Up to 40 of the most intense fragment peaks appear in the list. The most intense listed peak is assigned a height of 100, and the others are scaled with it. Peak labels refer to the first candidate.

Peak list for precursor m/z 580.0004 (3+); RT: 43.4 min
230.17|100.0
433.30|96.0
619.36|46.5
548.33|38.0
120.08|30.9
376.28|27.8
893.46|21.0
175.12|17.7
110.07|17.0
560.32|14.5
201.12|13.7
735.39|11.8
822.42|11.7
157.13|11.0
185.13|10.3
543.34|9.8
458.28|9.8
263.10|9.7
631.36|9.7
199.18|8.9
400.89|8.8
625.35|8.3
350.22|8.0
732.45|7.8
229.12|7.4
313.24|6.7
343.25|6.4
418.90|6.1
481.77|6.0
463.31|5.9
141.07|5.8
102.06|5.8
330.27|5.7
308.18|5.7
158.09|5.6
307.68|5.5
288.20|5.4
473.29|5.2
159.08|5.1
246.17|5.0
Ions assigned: 376.28: y1 +K(tmt), 433.30: y2 +G, 548.33: y3 +D, 619.36: y4 +A, 732.45: y5 +I, 159.08: b2 +AS, 631.36: b4 +DK(tmt), 893.46: b6 +FD, 141.07: b2-H2O, 157.13: internal IA-CO, 185.13: internal IA, 201.12: internal DI-CO, 229.12: internal DI, 263.10: internal FD, 473.29: internal DK(tmt), 560.32: internal SDK(tmt), 735.39: internal DK(tmt)FD, 120.08: imm(F), 230.17: whole tag
Peptide candidates:
1) ASDK(tmt)FDIIADGK(tmt), probability 99%
Formula: C72[13C]8H130N16[15N]2O24; Monoisotopic mass: 1736.9714 Da; Cleavages seen: 8 of 11; Species: Mus musculus; Neutral mass: 1736.979 Da

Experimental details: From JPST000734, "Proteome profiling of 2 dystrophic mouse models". The sample was sourced from Mus musculus. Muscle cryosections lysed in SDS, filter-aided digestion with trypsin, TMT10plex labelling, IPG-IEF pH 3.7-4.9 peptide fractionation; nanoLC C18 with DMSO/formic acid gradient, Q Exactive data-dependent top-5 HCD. Sample details: strain: C57BL/6 background; material: tibialis anterior muscle; health: mixed: healthy and Duchenne muscular dystrophy models; time: 16 weeks of age; multiplexed genotypes: wild type, mdx, mdx52 (3 mice each); fraction: IEF fraction 41. The digest was prepared with trypsin. Measured on Q Exactive (HCD).